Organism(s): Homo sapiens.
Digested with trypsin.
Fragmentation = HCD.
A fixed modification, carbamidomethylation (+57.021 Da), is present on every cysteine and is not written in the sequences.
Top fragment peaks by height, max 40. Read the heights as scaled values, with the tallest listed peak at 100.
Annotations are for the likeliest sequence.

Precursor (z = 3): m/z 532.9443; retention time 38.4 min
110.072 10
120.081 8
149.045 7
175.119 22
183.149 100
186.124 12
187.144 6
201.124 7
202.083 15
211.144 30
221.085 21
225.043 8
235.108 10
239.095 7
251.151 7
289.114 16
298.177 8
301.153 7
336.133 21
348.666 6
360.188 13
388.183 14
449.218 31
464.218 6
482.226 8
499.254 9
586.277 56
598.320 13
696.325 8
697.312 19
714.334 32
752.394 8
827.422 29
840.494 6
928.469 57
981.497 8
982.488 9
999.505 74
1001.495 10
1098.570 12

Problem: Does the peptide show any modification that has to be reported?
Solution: The answer is yes: deamidation on Q10.

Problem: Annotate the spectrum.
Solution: 110.07 -> imm(H) | 175.12 -> y1 | 183.15 -> a2 | 201.12 -> internal-LS | 202.08 -> internal-SN | 211.14 -> b2 | 251.15 -> internal-HL | 289.11 -> internal-SSN | 298.18 -> b3 | 301.15 -> internal-SNV | 388.18 -> internal-SSNV | 482.23 -> b5-NH3 | 499.25 -> b5 | 598.32 -> b6 | 697.31 -> y5-NH3 | 714.33 -> y5 | 752.39 -> b8-H2O | 827.42 -> y6 | 928.47 -> y7 | 981.50 -> y8-H2O | 982.49 -> y8-NH3 | 999.51 -> y8 | 1098.57 -> y9

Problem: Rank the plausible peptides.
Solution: PLSSNVATLQ[Deamidated]HLCR (0.98)

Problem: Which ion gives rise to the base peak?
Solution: That's a2 at m/z 183.149, in other words the first 2 residues (PL), charge 1+, minus CO.

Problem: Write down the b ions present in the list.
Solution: b2, b3, b5 and b6.

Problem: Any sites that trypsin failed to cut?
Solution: It has none.